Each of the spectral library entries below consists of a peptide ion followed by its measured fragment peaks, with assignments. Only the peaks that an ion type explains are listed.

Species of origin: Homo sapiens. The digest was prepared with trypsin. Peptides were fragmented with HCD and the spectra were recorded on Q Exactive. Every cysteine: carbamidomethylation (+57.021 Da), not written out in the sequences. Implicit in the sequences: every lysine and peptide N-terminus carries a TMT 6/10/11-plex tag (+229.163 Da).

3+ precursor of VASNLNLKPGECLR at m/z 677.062
158.093/44 y_1-17
175.119/245 y_1
230.171/999 tag ion
301.244/144 a_1
329.240/172 b_1
400.277/101 b_2
448.235/93 y_3
487.314/64 b_3
601.353/198 b_4
649.916/221 b_8^2
714.328/74 y_6-17
731.352/426 y_6
828.480/143 b_6
850.971/95 y_13^2
941.573/78 b_7
1088.619/51 y_7
Match confidence: 99%